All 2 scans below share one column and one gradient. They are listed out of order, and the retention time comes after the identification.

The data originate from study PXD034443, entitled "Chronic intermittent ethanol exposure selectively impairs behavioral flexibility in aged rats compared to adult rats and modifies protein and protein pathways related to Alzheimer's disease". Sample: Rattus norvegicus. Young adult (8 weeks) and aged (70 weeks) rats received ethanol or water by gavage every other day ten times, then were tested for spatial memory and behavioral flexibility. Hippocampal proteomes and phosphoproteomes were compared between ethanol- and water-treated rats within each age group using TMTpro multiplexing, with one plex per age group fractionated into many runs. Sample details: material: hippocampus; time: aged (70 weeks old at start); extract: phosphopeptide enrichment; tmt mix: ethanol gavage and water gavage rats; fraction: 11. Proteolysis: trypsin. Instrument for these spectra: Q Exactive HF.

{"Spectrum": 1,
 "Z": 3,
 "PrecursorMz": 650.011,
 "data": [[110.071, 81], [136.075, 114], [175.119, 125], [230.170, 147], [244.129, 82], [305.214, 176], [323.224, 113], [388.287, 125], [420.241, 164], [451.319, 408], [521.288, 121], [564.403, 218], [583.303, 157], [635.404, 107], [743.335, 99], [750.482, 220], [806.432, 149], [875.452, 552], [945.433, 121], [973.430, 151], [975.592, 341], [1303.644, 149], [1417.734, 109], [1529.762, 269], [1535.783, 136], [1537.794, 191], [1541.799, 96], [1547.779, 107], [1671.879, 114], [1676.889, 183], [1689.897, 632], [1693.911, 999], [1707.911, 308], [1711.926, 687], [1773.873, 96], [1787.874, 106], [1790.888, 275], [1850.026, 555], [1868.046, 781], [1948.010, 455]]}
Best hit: (tmtpro)-SEERS(ph)PQWLK(tmtpro) [almost certain]
Assignments: 451.319 [y1] | 564.403 [y2] | 750.482 [y3] | 975.592 [y5] | 521.288 [b2] | 806.432 [b4] | 973.430 [b5] | 875.452 [b5-H3PO4] | 945.433 [a5] | 1948.010 [precursor] | 305.214 [tag ion]
RT (min): 70.9

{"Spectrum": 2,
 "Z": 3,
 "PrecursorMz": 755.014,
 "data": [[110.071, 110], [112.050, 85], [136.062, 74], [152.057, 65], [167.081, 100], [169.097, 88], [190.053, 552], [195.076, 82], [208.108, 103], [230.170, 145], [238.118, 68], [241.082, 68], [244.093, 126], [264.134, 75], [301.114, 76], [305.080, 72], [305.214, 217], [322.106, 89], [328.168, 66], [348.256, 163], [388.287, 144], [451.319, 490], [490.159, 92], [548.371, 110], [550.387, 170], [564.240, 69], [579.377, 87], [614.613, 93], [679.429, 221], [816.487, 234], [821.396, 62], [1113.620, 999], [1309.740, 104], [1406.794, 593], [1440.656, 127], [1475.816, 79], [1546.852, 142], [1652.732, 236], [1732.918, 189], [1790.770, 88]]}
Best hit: (ac)-M(ox)DQGEAS(ph)PPVPAEHEVK(tmtpro) [almost certain]
Assignments: 451.319 [y1] | 550.387 [y2] | 679.429 [y3] | 816.487 [y4] | 1113.620 [y7] | 1309.740 [y9] | 1406.794 [y10] | 190.053 [b1] | 305.080 [b2] | 490.159 [b4] | 1475.816 [y11-H3PO4] | 1546.852 [y12-H3PO4] | 1732.918 [y14-H3PO4] | 241.082 [b2-CH4SO] | 169.097 [internal PA] | 244.093 [internal DQ] | 301.114 [internal DQG] | 564.240 [internal PAEHE] | 110.071 [imm(H)] | 305.214 [tag ion]
RT (min): 68.0